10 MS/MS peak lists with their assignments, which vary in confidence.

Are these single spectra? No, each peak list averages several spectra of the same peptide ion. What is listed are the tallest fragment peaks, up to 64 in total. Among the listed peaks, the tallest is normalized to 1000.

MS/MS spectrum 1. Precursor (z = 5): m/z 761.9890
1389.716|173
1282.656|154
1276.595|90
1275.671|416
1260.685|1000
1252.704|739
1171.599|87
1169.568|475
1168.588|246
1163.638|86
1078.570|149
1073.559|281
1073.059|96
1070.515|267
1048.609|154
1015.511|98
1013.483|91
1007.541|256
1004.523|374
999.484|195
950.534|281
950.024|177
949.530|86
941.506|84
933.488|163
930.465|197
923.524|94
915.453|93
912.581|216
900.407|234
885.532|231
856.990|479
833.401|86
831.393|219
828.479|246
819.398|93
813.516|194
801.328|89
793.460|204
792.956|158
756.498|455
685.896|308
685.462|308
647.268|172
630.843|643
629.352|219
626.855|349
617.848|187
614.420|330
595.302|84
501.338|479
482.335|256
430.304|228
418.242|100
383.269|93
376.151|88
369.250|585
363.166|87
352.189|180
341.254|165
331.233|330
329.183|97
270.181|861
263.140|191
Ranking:
- AVVVIDENDN[Deamidated]VIFSQ[Deamidated]LVDEITTEPDYEAALAVLKA, probability 50%
- AVVVIDEN[Deamidated]DNVIFSQ[Deamidated]LVDEITTEPDYEAALAVLKA, probability 45%
The site of the modification is ambiguous.
Protein's organism: Escherichia coli
Identified fragments, taking the likeliest candidate:
- y3, 331.233
- y4, 430.304
- y5, 501.338
- y6, 614.420
- y7, 685.462
- y8, 756.498
- y9, 885.532
- y10, 1048.609
- y11, 1163.638
- y12, 1260.685
- y12(2+), 630.843
- y13, 1389.716
- b3, 270.181
- b4, 369.250
- b5, 482.335
- b10, 1070.515
- b11, 1169.568
- b12, 1282.656
- y19-H2O(2+), 1015.511
- a4, 341.254
- int(PDY), 376.151
- int(PDYEAA), 647.268

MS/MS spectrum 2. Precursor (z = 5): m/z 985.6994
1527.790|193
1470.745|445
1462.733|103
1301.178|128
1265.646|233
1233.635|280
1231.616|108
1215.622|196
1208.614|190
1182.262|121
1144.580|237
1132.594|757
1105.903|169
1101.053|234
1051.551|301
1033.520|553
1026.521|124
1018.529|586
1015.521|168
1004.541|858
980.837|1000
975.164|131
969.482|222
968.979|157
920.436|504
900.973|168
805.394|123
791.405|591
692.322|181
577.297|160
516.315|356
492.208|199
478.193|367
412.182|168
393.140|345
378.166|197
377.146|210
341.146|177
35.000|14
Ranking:
- DKYGLDVELVTFNDYVLPNEALSKGDIDANAFQHKPYLDQQLK, probability 90%
Elemental formula: C223H339N55O71
Protein's organism: Escherichia coli
Identified fragments:
- y4, 516.315
- y8, 1004.541
- y15(2+), 900.973
- y19(2+), 1101.053
- y21(2+), 1208.614
- y26(2+), 1470.745
- y26(3+), 980.837
- y27(3+), 1018.529
- y28(3+), 1051.551
- y29(3+), 1105.903
- y31(3+), 1182.262
- b5, 577.297
- b6, 692.322
- b8, 920.436
- b9, 1033.520
- b10, 1132.594
- b11, 1233.635
- b14(2+), 805.394
- y12-NH3, 1527.790
- b11-H2O, 1215.622
- int(PNE), 341.146
- int(FND), 377.146
- int(DYV), 378.166
- int(NDY), 393.140
- int(PNEA), 412.182
- int(TFND), 478.193
- int(NDYV), 492.208

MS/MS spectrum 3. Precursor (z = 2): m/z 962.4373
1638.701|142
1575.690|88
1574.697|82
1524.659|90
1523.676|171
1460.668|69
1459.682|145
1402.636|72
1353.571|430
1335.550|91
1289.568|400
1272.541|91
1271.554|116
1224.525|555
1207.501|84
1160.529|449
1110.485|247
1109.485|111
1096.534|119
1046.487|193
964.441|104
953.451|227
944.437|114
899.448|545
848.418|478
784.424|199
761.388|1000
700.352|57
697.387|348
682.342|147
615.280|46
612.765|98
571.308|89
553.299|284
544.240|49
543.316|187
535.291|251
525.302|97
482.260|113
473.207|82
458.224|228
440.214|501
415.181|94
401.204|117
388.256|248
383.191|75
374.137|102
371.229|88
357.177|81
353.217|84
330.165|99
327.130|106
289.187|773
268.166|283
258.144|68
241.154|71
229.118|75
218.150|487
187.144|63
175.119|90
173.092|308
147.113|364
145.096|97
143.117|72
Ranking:
- ATIDGLENM[Oxidation]N[Deamidated]SPEM[Oxidation]VAAK, probability 90%
- ATIDGLEN[Deamidated]M[Oxidation]NSPEM[Oxidation]VAAK, probability 5%
The site of the modification is ambiguous.
Elemental formula: C78H130N20O32S2
Protein's organism: Escherichia coli
Identified fragments, taking the likeliest candidate:
- y1, 147.113
- y2, 218.150
- y3, 289.187
- y4, 388.256
- y5, 535.291
- y7, 761.388
- y8, 848.418
- y10, 1110.485
- y11, 1224.525
- y11(2+), 612.765
- y12, 1353.571
- y14, 1523.676
- y15, 1638.701
- b2, 173.092
- b4, 401.204
- b5, 458.224
- b6, 571.308
- b7, 700.352
- y4-NH3, 371.229
- y7-CH4SO, 697.387
- y8-CH4SO, 784.424
- y9-CH4SO, 899.448
- y10-CH4SO, 1046.487
- y11-CH4SO, 1160.529
- y11-NH3, 1207.501
- y12-CH4SO, 1289.568
- y12-H2O, 1335.550
- y13-CH4SO, 1402.636
- y14-CH4SO, 1459.682
- y15-CH4SO, 1574.697
- b3-H2O, 268.166
- b4-H2O, 383.191
- b5-H2O, 440.214
- b6-H2O, 553.299
- b7-H2O, 682.342
- a2, 145.096
- a6, 543.316
- int(ID), 229.118
- int(TID), 330.165
- int(LEN), 357.177
- int(PEM[Oxidation]), 374.137
- int(DGLE), 415.181
- int(PEM[Oxidation]V), 473.207
- int(PEM[Oxidation]VA), 544.240
- int(PEM[Oxidation]VAA), 615.280
- y14-CH4SO iso1, 1460.668
- y14 iso1, 1524.659
- y15-CH4SO iso1, 1575.690

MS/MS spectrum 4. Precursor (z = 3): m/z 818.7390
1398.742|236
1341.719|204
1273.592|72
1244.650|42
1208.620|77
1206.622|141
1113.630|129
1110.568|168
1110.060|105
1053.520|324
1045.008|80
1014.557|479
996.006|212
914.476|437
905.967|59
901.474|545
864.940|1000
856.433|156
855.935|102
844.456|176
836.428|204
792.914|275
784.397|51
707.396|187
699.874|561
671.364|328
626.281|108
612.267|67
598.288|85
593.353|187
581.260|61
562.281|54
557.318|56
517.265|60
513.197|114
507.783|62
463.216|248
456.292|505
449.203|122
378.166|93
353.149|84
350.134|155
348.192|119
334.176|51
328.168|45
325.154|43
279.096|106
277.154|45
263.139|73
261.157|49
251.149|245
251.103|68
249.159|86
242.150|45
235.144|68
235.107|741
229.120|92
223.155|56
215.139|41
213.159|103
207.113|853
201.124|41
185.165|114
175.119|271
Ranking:
- AYIDYVGSWGPMVLGHN[Deamidated]HPAIR, probability 90%
Elemental formula: C113H164N30O30S
Protein's organism: Escherichia coli
Identified fragments:
- y1, 175.119
- y4, 456.292
- y5, 593.353
- b2, 235.107
- b3, 348.192
- b4, 463.216
- b5, 626.281
- y16-H2O(2+), 856.433
- y17-H2O(2+), 905.967
- y19-H2O(2+), 1045.008
- a2, 207.113
- a5, 598.288
- int(PMV), 328.168
- int(DYV), 378.166

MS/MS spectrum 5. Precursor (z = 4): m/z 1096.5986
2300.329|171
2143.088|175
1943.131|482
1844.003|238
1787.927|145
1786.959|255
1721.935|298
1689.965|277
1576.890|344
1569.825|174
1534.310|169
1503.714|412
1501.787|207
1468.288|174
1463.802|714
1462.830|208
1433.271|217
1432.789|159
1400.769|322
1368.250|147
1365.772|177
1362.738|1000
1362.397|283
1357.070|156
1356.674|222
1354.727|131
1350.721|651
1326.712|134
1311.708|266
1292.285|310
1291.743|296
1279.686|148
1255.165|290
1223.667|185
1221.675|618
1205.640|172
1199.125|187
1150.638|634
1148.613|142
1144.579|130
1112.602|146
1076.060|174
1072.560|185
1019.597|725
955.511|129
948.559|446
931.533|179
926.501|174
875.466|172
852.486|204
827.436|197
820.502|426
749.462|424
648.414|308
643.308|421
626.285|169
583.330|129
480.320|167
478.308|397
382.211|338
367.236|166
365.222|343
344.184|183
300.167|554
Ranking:
- AVKNVSVNEPFFQGHFPGKPIFPGVLILEAMAQATGILAFK, probability 90%
Elemental formula: C208H320N50O52S
Protein's organism: Escherichia coli
Identified fragments:
- y3, 365.222
- y4, 478.308
- y6, 648.414
- y7, 749.462
- y8, 820.502
- y9, 948.559
- y10, 1019.597
- y11, 1150.638
- y12, 1221.675
- y13, 1350.721
- y14, 1463.802
- y15, 1576.890
- y16, 1689.965
- y19, 1943.131
- y22, 2300.329
- y25(2+), 1291.743
- y32(2+), 1721.935
- y38(3+), 1362.397
- y9-NH3, 931.533
- int(PGVL), 367.236
- int(PGVLI), 480.320
- y38(3+) iso1, 1362.738

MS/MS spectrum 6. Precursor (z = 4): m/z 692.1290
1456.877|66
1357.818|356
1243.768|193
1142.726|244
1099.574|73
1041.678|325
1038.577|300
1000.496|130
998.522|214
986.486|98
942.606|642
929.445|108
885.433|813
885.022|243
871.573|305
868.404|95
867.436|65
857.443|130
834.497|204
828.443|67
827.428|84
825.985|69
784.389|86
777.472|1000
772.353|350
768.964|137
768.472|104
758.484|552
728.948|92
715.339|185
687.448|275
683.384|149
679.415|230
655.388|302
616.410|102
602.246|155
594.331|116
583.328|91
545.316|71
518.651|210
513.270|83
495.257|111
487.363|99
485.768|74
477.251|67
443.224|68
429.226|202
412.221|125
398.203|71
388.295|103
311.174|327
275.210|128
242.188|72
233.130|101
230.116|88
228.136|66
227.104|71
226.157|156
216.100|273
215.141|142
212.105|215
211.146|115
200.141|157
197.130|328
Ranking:
- C[Pyro-carbamidomethyl]PKAC[Carbamidomethyl]IGIITN[Deamidated]PVNTTVAIAAEVLKK, probability 99%
Protein's organism: Escherichia coli
Identified fragments:
- y2, 275.210
- y3, 388.295
- y4, 487.363
- y5, 616.410
- y6, 687.448
- y7, 758.484
- y8, 871.573
- y9, 942.606
- y10, 1041.678
- y11, 1142.726
- y12, 1243.768
- y13, 1357.818
- y13(2+), 679.415
- y14, 1456.877
- y14(2+), 728.948
- y15(2+), 777.472
- y15(3+), 518.651
- y15-H2O(2+), 768.472
- y15-NH3(2+), 768.964
- y16-H2O(2+), 825.985
- int(PV), 197.130
- int(KA), 200.141
- int(IT), 215.141
- int(NT), 216.100
- int(PK), 226.157
- int(LK), 242.188
- int(PVN), 311.174
- int(PVNT), 412.221
- int(PVNTT), 513.270

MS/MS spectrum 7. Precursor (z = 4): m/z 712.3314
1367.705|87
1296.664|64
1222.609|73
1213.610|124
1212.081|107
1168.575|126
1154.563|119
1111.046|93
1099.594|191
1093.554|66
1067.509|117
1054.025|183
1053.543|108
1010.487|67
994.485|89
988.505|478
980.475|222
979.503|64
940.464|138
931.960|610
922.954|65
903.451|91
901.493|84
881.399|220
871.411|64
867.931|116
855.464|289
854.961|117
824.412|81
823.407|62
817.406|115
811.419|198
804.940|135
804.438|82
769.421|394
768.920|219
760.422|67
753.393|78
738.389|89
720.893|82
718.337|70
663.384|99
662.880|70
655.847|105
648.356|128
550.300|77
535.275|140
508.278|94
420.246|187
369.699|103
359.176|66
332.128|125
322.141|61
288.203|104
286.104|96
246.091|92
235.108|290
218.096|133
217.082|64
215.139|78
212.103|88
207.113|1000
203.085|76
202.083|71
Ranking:
- AYSTDSN[Deamidated]MLGATHEAKDLEYLN[Deamidated]SSVK, probability 99%
Elemental formula: C121H188N30O47S
Protein's organism: Escherichia coli
Identified fragments:
- y4, 420.246
- y5, 535.275
- y6, 648.356
- y7, 811.419
- y8, 940.464
- y9, 1053.543
- y10, 1168.575
- y11, 1296.664
- y12, 1367.705
- y14(2+), 817.406
- y15(2+), 867.931
- y16(2+), 903.451
- y17(2+), 931.960
- y18(2+), 988.505
- y19(2+), 1054.025
- y24(3+), 871.411
- b2, 235.108
- b3, 322.141
- y17-H2O(2+), 922.954
- y18-H2O(2+), 979.503
- a2, 207.113
- int(TD), 217.082

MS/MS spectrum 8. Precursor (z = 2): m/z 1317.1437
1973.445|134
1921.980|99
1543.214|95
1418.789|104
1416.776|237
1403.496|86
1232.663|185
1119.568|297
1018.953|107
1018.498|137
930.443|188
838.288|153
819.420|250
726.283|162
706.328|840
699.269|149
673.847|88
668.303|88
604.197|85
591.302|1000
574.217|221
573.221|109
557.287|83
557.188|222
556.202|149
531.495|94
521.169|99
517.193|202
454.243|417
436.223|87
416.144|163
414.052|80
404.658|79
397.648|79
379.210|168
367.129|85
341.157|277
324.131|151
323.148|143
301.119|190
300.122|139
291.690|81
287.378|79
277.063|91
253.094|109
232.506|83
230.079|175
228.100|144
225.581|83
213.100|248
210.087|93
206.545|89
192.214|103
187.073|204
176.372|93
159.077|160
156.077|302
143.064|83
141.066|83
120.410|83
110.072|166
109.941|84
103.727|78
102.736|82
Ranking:
- DANDTGSTEVQVALLTAQIN[Deamidated]HLQGH, probability 99%
Elemental formula: C110H177N33O42
Protein's organism: Escherichia coli
Identified fragments:
- y1, 156.077
- y2, 213.100
- y3, 341.157
- y4, 454.243
- y5, 591.302
- y6, 706.328
- y7, 819.420
- y9, 1018.498
- y10, 1119.568
- y11, 1232.663
- y13, 1416.776
- b2, 187.073
- b3, 301.119
- b4, 416.144
- b5, 517.193
- b6, 574.217
- y3-H2O, 323.148
- y3-NH3, 324.131
- y8-NH3, 930.443
- b6-H2O, 556.202
- b6-NH3, 557.188
- a2, 159.077
- int(ND), 230.079
- int(N[Deamidated]H), 253.094
- int(HLQ), 379.210
- imm. H, 110.072

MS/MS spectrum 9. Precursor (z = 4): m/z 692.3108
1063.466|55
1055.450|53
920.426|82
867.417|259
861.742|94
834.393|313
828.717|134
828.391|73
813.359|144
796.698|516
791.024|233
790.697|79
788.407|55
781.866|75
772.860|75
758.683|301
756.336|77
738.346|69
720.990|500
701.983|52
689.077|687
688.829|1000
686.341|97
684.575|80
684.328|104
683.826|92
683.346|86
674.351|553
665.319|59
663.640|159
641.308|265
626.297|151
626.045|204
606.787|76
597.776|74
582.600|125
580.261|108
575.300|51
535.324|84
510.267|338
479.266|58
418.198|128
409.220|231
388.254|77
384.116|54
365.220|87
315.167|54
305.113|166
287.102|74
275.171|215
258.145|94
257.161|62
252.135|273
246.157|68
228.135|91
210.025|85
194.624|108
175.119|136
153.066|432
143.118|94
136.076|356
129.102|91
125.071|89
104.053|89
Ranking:
- AVGLHYFSKGNGEDSYGGNGDMTYAR, probability 90%
Elemental formula: C119H172N34O41S
Identified fragments:
- y1, 175.119
- y2, 246.157
- y3, 409.220
- y4, 510.267
- y5, 641.308
- y6, 756.336
- y7, 813.359
- b3, 228.135
- b7, 788.407
- b14(2+), 738.346
- b15(2+), 781.866
- b18(2+), 920.426
- b21(2+), 1063.466
- b15-H2O(2+), 772.860
- a2, 143.118
- int(NGD), 287.102
- imm. M, 104.053
- imm. Y, 136.076

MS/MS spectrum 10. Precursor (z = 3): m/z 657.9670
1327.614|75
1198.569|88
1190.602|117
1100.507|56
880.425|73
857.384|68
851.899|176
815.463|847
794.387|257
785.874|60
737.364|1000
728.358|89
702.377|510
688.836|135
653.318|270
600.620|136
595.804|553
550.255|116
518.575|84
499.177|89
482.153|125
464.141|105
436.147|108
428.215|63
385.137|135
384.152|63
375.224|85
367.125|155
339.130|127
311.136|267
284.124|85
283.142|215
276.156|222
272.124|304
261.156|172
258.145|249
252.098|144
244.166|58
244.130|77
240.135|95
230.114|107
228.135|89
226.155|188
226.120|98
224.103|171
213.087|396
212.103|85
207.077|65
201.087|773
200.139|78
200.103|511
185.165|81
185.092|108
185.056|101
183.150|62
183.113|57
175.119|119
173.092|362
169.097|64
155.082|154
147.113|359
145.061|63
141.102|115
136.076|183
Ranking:
- DGPDNPAN[Deamidated]GPRPMYNVEK, probability 99%
Elemental formula: C83H126N24O30S
Identified fragments:
- y1, 147.113
- y2, 276.156
- y3, 375.224
- y7, 880.425
- y10, 1190.602
- y10(2+), 595.804
- y11(2+), 653.318
- y12(2+), 688.836
- y13(2+), 737.364
- y14(2+), 794.387
- y15(2+), 851.899
- y16(3+), 600.620
- b4, 385.137
- b5, 499.177
- y2-H2O, 258.145
- y13-H2O(2+), 728.358
- y14-NH3(2+), 785.874
- b3-H2O, 252.098
- b4-H2O, 367.125
- b5-NH3, 482.153
- a2, 145.061
- int(NPA), 283.142
- int(PAN[Deamidated]), 284.124
- int(GPDN), 384.152
- imm. Y, 136.076

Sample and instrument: The biological source of the sample is Escherichia coli. The spectra were recorded with HCD fragmentation.